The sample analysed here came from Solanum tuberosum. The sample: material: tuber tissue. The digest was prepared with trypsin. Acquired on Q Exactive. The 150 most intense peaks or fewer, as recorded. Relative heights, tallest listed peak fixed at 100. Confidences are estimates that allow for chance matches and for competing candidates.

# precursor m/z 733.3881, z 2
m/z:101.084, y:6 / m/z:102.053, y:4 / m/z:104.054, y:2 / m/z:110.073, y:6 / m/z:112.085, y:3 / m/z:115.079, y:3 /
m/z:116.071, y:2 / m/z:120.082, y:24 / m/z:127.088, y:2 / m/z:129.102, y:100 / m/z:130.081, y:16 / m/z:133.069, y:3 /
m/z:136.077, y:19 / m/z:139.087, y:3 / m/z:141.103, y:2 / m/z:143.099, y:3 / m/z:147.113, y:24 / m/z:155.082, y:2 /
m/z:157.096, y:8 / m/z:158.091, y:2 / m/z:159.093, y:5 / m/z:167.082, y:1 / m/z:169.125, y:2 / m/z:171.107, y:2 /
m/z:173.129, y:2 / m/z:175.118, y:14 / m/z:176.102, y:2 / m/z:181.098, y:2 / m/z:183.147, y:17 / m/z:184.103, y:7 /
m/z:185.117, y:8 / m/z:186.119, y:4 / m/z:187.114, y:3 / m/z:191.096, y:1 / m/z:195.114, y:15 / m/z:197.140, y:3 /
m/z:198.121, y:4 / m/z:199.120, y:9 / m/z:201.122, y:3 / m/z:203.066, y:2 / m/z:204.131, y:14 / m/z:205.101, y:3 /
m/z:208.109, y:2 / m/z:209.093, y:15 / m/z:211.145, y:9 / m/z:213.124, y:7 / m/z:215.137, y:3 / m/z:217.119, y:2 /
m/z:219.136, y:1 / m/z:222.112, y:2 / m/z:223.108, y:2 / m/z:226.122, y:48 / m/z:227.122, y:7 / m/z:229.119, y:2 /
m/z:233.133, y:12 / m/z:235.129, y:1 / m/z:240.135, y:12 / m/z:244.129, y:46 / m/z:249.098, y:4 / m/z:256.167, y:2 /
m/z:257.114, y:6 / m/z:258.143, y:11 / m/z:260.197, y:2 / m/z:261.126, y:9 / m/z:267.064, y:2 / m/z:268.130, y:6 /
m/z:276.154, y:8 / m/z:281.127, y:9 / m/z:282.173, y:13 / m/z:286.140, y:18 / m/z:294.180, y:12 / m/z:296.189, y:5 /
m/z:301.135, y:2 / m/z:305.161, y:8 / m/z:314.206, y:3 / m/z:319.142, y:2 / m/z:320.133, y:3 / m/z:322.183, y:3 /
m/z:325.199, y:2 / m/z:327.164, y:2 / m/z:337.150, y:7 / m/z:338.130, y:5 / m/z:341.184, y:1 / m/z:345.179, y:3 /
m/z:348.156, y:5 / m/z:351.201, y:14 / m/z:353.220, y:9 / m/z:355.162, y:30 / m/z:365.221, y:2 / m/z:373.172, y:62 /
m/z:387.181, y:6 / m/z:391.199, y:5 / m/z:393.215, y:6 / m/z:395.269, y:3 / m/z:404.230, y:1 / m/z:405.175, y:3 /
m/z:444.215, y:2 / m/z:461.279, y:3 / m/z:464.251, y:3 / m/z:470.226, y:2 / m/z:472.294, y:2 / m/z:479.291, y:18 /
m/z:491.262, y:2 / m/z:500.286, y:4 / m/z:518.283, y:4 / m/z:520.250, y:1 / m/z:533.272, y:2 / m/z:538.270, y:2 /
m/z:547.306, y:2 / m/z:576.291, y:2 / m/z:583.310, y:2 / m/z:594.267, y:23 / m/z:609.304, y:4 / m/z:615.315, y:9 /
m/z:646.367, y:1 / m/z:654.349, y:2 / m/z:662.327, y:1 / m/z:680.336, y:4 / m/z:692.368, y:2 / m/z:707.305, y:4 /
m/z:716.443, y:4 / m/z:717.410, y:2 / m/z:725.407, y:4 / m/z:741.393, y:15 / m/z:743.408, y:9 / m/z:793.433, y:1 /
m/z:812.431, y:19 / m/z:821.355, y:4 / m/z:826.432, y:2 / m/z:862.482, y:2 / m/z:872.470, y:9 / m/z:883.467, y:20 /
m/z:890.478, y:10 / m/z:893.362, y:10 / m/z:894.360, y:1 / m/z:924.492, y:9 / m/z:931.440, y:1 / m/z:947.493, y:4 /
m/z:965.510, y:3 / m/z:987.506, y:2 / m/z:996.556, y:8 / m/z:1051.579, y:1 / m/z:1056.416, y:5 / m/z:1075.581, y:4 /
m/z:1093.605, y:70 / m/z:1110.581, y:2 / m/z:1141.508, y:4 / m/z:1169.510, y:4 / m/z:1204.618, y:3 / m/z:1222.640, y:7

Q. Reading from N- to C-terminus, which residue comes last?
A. It is lysine (K).

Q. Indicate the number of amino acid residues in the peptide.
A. It has 13 residues.

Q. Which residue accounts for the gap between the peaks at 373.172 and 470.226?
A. The gap amounts to 97.054; the matching residue is proline (P) at residue mass 97.053.

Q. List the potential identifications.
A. DKEPLAAFDKFGK, confident, 99%

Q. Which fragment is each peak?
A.
* 120.082 = imm F
* 129.102 = y1-H2O
* 147.113 = y1
* 211.145 = internal PL
* 226.122 = b2-H2O
* 227.122 = b2-H2O M+1
* 240.135 = internal KE-H2O
* 244.129 = b2
* 256.167 = internal LAA
* 258.143 = internal KE
* 345.179 = a3
* 351.201 = y3
* 353.220 = internal PLAA
* 355.162 = b3-H2O
* 373.172 = b3
* 391.199 = internal FDK
* 405.175 = internal AAFD
* 470.226 = b4
* 500.286 = internal PLAAF
* 538.270 = internal FDKF
* 547.306 = y10^2
* 583.310 = b5
* 615.315 = internal PLAAFD
* 654.349 = b6
* 741.393 = y6
* 812.431 = y7
* 883.467 = y8
* 996.556 = y9
* 1093.605 = y10
* 1222.640 = y11